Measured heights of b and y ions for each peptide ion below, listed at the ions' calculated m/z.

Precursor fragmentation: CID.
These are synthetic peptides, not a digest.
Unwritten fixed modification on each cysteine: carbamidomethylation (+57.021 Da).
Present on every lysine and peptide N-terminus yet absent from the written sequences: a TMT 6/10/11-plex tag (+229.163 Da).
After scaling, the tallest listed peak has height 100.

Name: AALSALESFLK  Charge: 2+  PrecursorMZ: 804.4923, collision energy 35
[1307.777:39] y10
[1236.740:34] y9
[1232.709:39] b10
[1123.656:89] y8
[1119.625:15] b9
[1036.624:48] y7
[972.556:26] b8
[965.587:55] y6
[885.524:86] b7
[852.503:65] y5
[756.482:65] b6
[723.460:100] y4
[643.398:63] b5
[636.428:37] y3
[572.361:48] b4
[489.360:45] y2
[485.328:61] b3
[376.276:59] y1
[372.244:63] b2
[301.207:35] b1

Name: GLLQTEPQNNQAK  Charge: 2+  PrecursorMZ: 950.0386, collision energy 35
[1612.886:1] y12
[1523.802:9] b12
[1499.802:8] y11
[1452.764:7] b11
[1386.718:12] y10
[1324.706:5] b10
[1258.659:23] y9
[1210.663:5] b9
[1157.611:14] y8
[1096.620:5] b8
[1028.569:100] y7
[968.561:1] b7
[931.516:2] y6
[871.509:85] b6
[803.457:9] y5
[742.466:17] b5
[689.414:8] y4
[641.418:28] b4
[575.371:5] y3
[514.788:3] y7 2+
[513.360:18] b3
[447.313:8] y2
[400.276:14] b2
[376.276:10] y1
[287.192:4] b1

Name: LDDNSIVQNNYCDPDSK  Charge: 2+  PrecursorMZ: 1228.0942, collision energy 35
[1997.907:9] y15
[1992.881:25] b15
[1882.880:18] y14
[1780.801:100] b13
[1768.837:3] y13
[1681.805:3] y12
[1665.774:5] b12
[1568.721:12] y11
[1505.743:9] b11
[1469.653:12] y10
[1342.680:12] b10
[1341.594:10] y9
[1114.594:12] b8
[1113.508:11] y7
[1056.971:1] y16 2+
[999.457:8] y15 2+
[986.536:15] b7
[950.445:7] y6
[887.467:14] b6
[790.414:5] y5
[774.383:7] b5
[687.351:6] b4
[675.387:96] y4
[578.335:2] y3
[573.308:22] b3
[463.308:47] y2
[458.281:14] b2
[376.276:6] y1

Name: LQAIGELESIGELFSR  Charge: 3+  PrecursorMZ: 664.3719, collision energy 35
[1283.741:2] b10
[1170.657:3] b9
[1083.625:6] b8
[1037.526:5] y9
[954.582:6] b7
[908.484:28] y8
[841.498:22] b6
[821.452:10] y7
[712.456:2] b5
[708.367:100] y6
[655.434:22] b4
[651.346:26] y5
[640.330:13] y11 2+
[575.809:3] y10 2+
[542.350:32] b3
[522.303:18] y4
[519.267:2] y9 2+
[471.313:2] b2
[454.745:2] y8 2+
[411.229:1] y7 2+
[409.219:45] y3
[262.151:20] y2

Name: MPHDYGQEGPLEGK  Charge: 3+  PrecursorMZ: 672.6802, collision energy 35
[1244.557:15] b9
[1187.535:11] b8
[1143.621:4] y9
[1058.493:9] b7
[958.541:15] y7
[930.434:16] b6
[873.413:13] b5
[829.498:65] y6
[828.415:9] y13 2+
[820.882:4] b13 2+
[792.372:82] b12 2+
[779.889:2] y12 2+
[772.477:55] y5
[727.850:41] b11 2+
[711.359:11] y11 2+
[710.349:20] b4
[675.424:2] y4
[653.846:12] y10 2+
[622.782:96] b9 2+
[595.322:29] b3
[594.271:100] b8 2+
[572.314:6] y9 2+
[562.340:59] y3
[543.803:2] y8 2+
[529.750:39] b7 2+
[479.774:2] y7 2+
[465.721:15] b6 2+
[458.263:1] b2
[437.210:12] b5 2+
[433.297:93] y2
[415.253:8] y6 2+
[386.742:17] y5 2+
[376.276:8] y1
[361.211:8] b1
[355.678:15] b4 2+
[298.165:4] b3 2+

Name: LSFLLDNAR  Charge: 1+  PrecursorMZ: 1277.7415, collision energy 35
[1103.630:66] b8
[1032.593:43] b7
[935.495:10] y8
[918.550:100] b6
[848.462:6] y7
[803.523:27] b5
[701.394:3] y6
[690.439:35] b4
[588.310:2] y5
[577.355:20] b3
[475.226:3] y4
[430.286:7] b2
[360.199:9] y3

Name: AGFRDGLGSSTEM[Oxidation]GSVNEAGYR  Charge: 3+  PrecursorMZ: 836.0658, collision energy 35
[1166.539:67] b21 2+
[1099.484:33] y10
[1020.978:33] b18 2+
[952.448:67] y9
[808.395:100] y7
[806.385:67] b14 2+
[777.875:33] b13 2+
[776.425:33] b5
[709.326:33] y6
[704.357:100] b12 2+
[466.241:67] y4
[388.716:100] b5 2+

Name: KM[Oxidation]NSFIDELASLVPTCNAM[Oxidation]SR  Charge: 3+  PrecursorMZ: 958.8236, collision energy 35
[1923.066:2] b13
[1564.746:2] y14
[1350.676:2] b20 2+
[1322.619:11] y12
[1251.582:20] y11
[1233.642:2] b18 2+
[1195.691:4] b6
[1164.550:13] y10
[1051.466:59] y9
[962.037:7] b13 2+
[935.538:11] b4
[912.503:52] b12 2+
[896.932:2] y16 2+
[855.960:91] b11 2+
[855.345:7] y7
[848.506:22] b3
[840.390:4] y15 2+
[812.444:100] b10 2+
[776.926:54] b9 2+
[754.297:4] y6
[734.464:2] b2
[720.384:39] b8 2+
[655.863:52] b7 2+
[598.349:4] b6 2+
[594.266:2] y5
[587.428:2] b1
[541.807:4] b5 2+
[526.237:2] y9 2+
[476.702:7] y8 2+
[468.273:2] b4 2+

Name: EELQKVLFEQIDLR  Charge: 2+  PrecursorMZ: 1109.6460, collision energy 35
[1931.089:100] b12
[1860.079:4] y13
[1816.062:7] b11
[1731.037:6] y12
[1702.978:11] b10
[1617.953:4] y11
[1574.919:26] b9
[1489.894:11] y10
[1445.877:9] b8
[1298.808:21] b7
[1185.724:19] b6
[1132.636:10] y9
[1086.656:23] b5
[1033.568:13] y8
[1022.590:15] b13 2+
[966.048:22] b12 2+
[930.543:17] y13 2+
[920.484:16] y7
[908.535:4] b11 2+
[866.022:15] y12 2+
[851.993:17] b10 2+
[809.480:2] y11 2+
[787.963:4] b9 2+
[773.415:8] y6
[729.398:7] b4
[723.442:2] b8 2+
[649.908:4] b7 2+
[644.373:12] y5
[601.339:6] b3
[516.314:3] y4
[488.255:7] b2
[403.230:2] y3
[359.213:4] b1